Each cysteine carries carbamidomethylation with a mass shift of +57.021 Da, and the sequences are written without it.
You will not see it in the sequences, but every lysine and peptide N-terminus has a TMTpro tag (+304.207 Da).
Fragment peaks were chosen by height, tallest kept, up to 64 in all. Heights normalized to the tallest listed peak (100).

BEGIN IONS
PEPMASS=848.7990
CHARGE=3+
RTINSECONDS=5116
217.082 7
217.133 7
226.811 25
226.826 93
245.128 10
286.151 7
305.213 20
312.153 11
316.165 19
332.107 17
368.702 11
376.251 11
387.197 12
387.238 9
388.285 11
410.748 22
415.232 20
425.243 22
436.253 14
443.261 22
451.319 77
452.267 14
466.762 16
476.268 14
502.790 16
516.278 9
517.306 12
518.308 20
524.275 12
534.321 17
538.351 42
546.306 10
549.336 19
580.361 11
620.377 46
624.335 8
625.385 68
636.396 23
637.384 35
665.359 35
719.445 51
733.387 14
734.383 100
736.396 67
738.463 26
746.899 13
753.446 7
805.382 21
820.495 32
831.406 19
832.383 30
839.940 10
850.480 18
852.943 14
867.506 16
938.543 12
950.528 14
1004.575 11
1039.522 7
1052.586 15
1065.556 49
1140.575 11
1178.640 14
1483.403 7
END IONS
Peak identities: y1 +K = 451.319; y2 +S = 538.351; y3 +S = 625.385; y4 +L = 738.463; y5 +E = 867.506; y6 +A = 938.543; y7 +N = 1052.586; b1 +A = 376.251; b3 +SA = 534.321; b4 +M = 665.359; b5 +A = 736.396; b7 +IT = 950.528; b8 +D = 1065.556; b9 +I = 1178.640; y5-NH3 = 850.480; y13-NH3 2+ = 839.940; intact tag = 305.213
Sequence: ASAMAITDISNLNAELSSK, 0.99
Calculated mass: 2543.3762 Da; Precursor error: -0.4 ppm; Bonds covered: 14 of 18; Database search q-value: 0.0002; From protein: Cell wall surface anchor family protein (Bd2740, Q6MJN2); Residues: 260-278

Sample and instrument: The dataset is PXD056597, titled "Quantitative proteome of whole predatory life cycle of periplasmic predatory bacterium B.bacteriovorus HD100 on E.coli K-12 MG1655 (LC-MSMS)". Species sampled: Bdellovibrio bacteriovorus HD100. Sample conditions: strain: HD100 and K-12 MG1655; material: cell pellet; genotype: wild type; medium: Ca/HEPES buffer. Protein cleavage by trypsin. The instrument used was Orbitrap Fusion Lumos.